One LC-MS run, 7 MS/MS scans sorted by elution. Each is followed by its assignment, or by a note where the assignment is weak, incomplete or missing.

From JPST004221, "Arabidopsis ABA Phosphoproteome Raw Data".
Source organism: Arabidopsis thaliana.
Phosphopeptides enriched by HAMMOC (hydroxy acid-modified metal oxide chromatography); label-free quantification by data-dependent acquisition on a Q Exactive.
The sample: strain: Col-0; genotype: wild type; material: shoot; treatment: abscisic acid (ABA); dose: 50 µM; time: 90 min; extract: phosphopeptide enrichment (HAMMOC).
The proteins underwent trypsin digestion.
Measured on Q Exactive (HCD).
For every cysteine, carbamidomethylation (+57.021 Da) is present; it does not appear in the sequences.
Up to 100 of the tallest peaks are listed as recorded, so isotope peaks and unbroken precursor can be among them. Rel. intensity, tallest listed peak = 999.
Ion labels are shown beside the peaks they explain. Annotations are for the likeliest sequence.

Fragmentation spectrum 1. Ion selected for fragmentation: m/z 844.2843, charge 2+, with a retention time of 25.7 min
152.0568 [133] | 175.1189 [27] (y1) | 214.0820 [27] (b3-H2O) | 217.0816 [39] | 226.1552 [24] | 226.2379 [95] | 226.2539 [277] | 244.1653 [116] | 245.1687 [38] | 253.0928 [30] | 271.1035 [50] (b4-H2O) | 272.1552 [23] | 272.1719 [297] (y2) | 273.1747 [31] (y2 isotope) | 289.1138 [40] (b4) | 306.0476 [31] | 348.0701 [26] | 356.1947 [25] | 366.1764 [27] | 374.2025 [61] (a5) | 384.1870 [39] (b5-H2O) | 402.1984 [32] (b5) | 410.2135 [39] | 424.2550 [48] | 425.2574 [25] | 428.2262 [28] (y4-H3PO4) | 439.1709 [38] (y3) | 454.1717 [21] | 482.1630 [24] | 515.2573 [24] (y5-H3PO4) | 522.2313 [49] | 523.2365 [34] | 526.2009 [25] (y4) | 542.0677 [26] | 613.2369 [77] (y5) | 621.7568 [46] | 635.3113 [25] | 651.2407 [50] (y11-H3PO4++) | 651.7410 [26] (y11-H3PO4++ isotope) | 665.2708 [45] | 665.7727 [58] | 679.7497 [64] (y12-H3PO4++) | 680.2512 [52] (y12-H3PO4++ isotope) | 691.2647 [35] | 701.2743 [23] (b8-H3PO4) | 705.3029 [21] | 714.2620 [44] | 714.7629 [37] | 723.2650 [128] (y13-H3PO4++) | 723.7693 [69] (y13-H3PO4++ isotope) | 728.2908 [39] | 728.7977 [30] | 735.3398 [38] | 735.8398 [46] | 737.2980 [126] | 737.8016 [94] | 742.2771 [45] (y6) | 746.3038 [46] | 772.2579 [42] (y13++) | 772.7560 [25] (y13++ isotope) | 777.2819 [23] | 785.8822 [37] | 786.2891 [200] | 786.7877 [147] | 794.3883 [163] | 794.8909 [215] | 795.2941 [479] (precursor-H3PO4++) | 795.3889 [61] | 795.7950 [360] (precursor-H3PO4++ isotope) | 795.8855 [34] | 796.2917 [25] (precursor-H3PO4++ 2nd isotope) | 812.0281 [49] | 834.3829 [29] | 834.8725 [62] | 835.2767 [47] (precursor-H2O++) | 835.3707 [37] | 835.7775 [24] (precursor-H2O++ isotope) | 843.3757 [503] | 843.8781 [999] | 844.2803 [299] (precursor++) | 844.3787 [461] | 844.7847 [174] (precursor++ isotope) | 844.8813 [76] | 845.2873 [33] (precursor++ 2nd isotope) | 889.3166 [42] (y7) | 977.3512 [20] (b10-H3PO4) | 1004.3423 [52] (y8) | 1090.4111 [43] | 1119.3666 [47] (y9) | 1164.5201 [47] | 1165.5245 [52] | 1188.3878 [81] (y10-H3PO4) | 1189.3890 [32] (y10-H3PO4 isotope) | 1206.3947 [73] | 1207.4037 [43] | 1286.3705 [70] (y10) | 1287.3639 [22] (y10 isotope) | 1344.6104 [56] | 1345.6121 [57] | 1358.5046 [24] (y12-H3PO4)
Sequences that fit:
1) GSSGIS(ph)DDM(ox)ESSS(ph)PR - 0.99
Share of listed intensity explained: 37%
Bonds covered: 12 of 14
Measured neutral mass: 1686.554 Da

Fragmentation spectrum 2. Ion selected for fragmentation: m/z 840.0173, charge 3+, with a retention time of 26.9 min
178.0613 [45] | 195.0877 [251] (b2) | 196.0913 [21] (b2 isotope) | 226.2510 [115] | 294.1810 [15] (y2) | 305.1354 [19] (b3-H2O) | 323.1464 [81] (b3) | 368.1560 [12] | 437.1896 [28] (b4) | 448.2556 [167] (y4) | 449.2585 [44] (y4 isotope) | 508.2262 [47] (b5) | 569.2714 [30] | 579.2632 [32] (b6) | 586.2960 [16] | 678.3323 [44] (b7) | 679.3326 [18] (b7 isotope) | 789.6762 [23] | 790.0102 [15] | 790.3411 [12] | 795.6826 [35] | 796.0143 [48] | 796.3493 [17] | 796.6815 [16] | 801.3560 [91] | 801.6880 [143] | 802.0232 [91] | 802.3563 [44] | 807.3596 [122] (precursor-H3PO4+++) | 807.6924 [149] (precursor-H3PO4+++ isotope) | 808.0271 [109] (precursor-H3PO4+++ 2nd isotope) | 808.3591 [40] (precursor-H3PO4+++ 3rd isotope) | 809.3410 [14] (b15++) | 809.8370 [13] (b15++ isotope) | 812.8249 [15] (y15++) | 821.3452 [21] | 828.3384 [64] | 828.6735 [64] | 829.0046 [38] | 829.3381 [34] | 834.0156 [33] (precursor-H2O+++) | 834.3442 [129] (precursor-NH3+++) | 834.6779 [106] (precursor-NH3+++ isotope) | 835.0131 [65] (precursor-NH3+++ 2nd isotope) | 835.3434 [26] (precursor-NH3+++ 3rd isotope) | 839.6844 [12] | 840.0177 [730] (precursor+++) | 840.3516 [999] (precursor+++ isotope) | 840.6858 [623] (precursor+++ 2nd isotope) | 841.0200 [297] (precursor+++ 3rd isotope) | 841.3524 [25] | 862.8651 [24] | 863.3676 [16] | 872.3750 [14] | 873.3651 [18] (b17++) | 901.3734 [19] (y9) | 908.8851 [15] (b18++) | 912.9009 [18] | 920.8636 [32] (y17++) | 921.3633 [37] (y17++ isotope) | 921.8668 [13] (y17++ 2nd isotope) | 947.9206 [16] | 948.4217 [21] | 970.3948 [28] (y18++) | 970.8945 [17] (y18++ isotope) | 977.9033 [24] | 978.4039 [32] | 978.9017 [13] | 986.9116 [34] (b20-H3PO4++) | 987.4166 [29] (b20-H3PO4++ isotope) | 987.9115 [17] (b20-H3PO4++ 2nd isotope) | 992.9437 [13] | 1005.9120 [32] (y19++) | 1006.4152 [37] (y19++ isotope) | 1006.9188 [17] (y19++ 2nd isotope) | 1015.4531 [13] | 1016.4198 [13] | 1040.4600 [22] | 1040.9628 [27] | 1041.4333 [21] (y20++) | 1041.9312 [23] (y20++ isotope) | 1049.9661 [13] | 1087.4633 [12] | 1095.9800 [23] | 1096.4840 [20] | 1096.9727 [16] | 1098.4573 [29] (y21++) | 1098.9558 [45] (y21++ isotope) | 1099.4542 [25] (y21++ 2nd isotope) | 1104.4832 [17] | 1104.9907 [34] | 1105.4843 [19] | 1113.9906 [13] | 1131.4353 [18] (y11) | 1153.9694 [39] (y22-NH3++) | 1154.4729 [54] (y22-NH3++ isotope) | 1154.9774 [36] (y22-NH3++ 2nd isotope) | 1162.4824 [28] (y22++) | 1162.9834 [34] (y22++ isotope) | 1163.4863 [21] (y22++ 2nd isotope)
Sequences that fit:
1) GHQNAAVSENQNHDDGAASS(ph)PGFK - 0.85
2) GHQNAAVSENQNHDDGAAS(ph)SPGFK - 0.10
Too few site-determining ions to place the modification firmly.
Share of listed intensity explained: 77%
Bonds covered: 13 of 23
Measured neutral mass: 2517.030 Da

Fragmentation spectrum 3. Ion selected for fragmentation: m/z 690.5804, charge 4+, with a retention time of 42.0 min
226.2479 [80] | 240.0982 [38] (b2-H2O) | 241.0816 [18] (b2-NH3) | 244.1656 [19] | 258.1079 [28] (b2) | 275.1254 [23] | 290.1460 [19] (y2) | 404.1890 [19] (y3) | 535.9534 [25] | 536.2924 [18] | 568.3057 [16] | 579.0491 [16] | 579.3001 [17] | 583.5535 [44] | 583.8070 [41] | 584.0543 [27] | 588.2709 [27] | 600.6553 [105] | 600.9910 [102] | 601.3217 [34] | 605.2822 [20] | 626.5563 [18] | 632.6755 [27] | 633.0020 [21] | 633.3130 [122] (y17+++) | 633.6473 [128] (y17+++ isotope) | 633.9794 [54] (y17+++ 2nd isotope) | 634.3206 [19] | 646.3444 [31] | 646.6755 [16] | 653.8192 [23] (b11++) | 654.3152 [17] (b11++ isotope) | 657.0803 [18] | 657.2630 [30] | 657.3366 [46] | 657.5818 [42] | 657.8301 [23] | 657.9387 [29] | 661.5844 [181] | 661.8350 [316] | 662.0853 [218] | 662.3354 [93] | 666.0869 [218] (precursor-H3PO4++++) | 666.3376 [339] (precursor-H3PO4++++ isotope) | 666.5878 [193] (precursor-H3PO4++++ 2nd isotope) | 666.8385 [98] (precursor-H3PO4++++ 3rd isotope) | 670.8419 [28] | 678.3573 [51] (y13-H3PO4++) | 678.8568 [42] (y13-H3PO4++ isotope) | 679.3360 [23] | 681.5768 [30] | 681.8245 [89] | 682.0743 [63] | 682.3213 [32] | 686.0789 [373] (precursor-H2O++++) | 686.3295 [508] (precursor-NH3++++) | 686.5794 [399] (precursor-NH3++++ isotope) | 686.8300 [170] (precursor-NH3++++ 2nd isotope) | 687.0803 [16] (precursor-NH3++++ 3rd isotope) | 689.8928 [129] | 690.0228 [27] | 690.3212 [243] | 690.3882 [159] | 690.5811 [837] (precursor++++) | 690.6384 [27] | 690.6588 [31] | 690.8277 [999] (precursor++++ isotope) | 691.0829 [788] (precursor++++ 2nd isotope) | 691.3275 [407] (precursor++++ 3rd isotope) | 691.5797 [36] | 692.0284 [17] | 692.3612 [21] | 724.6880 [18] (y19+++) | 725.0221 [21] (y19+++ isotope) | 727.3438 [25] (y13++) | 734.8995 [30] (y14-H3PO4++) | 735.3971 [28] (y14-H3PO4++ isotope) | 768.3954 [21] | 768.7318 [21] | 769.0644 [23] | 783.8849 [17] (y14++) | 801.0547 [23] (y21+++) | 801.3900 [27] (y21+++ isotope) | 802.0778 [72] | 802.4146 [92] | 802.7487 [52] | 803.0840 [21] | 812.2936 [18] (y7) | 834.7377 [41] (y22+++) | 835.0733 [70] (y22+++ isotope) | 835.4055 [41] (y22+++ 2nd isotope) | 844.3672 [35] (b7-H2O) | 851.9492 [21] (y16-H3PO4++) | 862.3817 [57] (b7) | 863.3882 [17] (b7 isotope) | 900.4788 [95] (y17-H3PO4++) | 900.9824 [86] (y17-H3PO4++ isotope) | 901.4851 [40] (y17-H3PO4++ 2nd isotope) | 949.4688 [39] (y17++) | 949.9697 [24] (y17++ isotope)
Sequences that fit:
1) EQTTQHHPPHISSLVVRPSGS(ph)NDR - 0.55
2) EQTTQHHPPHISSLVVRPS(ph)GSNDR - 0.40
Too few site-determining ions to place the modification firmly.
Measured neutral mass: 2758.292 Da

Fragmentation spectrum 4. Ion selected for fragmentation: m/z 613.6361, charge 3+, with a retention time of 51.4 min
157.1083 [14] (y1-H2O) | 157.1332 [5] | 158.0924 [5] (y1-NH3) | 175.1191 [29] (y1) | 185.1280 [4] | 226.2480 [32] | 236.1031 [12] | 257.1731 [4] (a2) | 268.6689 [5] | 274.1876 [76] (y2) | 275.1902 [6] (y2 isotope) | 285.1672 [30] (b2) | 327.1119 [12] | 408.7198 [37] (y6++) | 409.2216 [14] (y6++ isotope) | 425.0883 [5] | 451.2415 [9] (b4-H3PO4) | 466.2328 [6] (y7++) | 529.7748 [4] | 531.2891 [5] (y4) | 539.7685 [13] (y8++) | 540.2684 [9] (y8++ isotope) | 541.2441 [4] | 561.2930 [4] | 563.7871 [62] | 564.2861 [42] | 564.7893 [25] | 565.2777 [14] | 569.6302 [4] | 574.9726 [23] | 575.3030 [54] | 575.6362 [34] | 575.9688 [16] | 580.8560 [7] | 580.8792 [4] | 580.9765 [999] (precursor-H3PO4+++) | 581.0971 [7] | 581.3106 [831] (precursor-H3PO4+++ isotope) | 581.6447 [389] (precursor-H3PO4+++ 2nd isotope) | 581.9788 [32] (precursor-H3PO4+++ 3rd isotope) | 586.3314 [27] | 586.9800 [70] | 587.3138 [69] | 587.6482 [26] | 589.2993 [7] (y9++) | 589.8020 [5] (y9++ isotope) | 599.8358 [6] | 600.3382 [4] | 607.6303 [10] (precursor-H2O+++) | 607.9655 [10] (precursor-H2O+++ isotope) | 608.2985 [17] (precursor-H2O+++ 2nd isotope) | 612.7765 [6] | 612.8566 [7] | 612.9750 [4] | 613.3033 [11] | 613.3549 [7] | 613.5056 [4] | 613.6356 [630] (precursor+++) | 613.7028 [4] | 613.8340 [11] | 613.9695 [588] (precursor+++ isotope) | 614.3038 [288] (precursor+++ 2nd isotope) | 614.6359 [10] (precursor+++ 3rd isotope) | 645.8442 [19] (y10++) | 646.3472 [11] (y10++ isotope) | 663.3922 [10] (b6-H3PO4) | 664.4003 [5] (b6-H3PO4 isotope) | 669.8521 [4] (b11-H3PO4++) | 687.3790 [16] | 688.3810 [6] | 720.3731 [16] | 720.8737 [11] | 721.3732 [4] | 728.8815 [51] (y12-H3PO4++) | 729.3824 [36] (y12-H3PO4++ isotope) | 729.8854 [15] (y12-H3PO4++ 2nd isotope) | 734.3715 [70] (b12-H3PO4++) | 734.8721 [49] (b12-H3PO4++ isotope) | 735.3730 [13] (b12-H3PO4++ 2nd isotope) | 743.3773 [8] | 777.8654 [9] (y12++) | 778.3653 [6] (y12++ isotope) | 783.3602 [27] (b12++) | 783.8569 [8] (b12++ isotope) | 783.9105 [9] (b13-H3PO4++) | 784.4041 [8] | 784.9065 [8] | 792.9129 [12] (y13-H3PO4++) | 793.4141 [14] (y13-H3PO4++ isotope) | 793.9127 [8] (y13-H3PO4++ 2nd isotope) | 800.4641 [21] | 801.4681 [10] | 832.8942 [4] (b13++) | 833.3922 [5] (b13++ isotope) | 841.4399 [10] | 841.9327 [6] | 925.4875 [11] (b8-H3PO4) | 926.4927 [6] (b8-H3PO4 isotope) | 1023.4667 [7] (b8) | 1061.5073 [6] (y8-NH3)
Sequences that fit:
1) RQPS(ph)LVFDREQEVR - 0.99
Share of listed intensity explained: 86%
Bonds covered: 9 of 13
Measured neutral mass: 1837.886 Da

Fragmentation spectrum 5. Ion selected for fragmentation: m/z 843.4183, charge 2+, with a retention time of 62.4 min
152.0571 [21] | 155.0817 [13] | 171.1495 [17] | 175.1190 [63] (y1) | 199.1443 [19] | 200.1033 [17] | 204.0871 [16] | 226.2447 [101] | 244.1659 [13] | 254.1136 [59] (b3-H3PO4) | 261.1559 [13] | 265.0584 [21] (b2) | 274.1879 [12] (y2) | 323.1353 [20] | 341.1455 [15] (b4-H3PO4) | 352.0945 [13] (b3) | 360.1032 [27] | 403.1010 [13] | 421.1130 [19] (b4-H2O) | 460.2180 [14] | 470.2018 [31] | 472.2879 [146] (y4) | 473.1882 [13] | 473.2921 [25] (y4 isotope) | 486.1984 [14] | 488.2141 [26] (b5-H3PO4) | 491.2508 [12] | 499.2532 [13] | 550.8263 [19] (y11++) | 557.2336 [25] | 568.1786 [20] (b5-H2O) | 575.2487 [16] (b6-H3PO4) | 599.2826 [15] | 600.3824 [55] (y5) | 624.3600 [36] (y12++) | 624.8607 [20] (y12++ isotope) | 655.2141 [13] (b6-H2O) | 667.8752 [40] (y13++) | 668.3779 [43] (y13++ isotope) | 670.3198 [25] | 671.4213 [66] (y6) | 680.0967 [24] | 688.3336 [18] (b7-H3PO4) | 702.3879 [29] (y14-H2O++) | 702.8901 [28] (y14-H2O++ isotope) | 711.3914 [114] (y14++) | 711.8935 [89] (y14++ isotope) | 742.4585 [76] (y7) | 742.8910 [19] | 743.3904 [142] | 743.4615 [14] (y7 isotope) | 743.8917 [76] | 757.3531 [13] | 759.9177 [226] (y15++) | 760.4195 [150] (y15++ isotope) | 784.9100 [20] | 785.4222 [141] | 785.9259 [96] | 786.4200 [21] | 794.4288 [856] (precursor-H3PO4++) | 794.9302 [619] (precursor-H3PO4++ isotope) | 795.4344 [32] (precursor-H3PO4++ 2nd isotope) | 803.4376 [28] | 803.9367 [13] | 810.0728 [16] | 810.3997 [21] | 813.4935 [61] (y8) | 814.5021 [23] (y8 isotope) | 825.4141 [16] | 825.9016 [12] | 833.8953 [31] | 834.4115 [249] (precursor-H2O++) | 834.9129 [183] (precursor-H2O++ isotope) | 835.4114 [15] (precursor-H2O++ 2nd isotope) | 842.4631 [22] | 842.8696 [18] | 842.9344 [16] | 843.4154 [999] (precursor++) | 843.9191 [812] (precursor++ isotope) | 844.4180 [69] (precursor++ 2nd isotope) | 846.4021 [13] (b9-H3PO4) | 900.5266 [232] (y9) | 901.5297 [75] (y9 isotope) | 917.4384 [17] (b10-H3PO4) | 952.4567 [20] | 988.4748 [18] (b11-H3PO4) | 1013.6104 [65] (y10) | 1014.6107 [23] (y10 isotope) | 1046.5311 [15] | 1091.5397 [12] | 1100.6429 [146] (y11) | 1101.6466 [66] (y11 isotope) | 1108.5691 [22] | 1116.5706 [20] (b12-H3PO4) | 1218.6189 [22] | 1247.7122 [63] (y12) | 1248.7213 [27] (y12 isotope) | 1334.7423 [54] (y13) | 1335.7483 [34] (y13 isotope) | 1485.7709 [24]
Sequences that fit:
1) S(ph)PSSFSISAAAKPTVR - 0.95
Share of listed intensity explained: 83%
Bonds covered: 14 of 15
Measured neutral mass: 1684.822 Da

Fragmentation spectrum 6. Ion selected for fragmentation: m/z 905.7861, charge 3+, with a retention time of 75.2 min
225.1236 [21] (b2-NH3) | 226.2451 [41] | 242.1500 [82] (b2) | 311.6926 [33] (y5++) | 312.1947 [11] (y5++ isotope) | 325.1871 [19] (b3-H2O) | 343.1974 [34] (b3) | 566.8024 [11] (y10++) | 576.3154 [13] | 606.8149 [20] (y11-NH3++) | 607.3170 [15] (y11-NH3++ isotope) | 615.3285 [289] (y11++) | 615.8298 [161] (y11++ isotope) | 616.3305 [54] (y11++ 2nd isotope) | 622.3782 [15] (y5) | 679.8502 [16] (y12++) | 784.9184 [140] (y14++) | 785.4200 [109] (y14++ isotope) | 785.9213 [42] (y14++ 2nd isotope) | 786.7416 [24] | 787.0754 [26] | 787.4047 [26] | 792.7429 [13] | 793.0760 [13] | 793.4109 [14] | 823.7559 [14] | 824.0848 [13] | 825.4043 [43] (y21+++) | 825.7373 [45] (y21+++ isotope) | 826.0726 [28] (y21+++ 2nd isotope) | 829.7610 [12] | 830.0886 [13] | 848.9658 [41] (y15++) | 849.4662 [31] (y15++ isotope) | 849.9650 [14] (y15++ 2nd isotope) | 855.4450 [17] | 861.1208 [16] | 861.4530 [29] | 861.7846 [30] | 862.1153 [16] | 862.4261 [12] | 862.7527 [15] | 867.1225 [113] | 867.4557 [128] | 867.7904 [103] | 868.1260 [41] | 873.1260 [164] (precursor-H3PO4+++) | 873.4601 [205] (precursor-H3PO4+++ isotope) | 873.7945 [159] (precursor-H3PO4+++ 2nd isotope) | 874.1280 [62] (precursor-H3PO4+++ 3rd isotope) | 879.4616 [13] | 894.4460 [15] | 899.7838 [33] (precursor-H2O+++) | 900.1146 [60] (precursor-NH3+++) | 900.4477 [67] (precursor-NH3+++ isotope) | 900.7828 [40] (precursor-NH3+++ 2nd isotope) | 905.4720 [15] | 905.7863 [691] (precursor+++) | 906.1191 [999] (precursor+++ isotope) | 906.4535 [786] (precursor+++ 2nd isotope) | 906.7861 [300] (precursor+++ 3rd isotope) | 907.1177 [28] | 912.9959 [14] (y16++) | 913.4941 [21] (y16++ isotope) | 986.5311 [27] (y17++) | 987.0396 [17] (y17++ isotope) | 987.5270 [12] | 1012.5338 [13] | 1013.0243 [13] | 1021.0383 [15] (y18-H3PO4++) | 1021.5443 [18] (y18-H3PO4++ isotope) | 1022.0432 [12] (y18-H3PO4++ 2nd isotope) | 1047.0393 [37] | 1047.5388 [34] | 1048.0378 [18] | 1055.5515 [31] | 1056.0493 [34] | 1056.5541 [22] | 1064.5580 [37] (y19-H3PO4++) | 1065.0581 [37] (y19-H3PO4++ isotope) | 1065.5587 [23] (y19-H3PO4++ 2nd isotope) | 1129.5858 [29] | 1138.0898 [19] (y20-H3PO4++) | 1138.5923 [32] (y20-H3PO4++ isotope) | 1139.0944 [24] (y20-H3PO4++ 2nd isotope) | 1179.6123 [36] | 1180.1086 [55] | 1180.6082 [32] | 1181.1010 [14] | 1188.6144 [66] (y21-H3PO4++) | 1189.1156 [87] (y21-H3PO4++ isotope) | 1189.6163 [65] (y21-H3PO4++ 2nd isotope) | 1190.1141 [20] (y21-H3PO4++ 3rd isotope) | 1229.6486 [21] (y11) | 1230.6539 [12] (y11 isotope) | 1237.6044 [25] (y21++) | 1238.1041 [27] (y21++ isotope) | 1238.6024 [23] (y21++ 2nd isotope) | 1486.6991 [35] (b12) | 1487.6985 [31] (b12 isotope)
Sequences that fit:
1) LQTFSS(ph)FQKPLEPPNNNAPPRPR - 0.95
2) LQTFS(ph)SFQKPLEPPNNNAPPRPR - 0.05
Too few site-determining ions to place the modification firmly.
Share of listed intensity explained: 82%
Bonds covered: 10 of 22
Measured neutral mass: 2714.336 Da

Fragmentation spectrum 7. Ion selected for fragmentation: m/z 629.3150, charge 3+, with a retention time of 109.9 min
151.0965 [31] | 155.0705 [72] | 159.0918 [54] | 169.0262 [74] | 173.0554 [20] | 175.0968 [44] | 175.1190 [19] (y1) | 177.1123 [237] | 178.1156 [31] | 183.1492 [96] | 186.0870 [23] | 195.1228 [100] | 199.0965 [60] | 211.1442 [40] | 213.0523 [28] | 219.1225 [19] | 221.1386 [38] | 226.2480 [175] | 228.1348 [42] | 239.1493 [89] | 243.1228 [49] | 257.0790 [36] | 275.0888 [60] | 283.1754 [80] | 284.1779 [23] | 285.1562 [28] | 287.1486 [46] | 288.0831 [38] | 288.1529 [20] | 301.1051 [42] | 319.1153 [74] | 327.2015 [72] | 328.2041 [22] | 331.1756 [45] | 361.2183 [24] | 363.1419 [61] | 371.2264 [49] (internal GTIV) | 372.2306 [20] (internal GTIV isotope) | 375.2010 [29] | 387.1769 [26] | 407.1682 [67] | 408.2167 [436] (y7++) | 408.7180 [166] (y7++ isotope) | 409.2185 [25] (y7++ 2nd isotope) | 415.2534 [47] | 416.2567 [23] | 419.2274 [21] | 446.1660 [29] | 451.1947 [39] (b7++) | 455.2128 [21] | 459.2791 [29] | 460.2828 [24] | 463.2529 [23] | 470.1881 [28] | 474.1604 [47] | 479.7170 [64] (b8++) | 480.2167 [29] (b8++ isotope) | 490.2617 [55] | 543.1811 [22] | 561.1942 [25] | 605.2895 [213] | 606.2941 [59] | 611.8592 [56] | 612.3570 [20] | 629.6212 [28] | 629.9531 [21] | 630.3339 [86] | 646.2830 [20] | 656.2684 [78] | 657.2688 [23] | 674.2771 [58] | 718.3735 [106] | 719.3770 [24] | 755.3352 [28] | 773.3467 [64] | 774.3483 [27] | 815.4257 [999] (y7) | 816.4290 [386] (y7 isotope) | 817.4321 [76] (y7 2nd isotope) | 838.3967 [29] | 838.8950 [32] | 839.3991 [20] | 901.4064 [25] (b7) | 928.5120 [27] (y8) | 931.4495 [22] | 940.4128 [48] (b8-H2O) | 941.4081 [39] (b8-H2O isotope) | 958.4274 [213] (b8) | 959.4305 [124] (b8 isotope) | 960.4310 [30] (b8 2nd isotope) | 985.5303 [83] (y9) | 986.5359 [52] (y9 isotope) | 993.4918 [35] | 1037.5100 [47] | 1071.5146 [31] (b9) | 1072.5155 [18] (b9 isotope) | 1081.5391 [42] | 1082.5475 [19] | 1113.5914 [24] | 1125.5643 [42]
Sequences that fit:
1) RY(ph)MGTIVGISDLDPLR - 0.85
2) other - 0.15
Share of listed intensity explained: 45%
Bonds covered: 4 of 15
Measured neutral mass: 1884.923 Da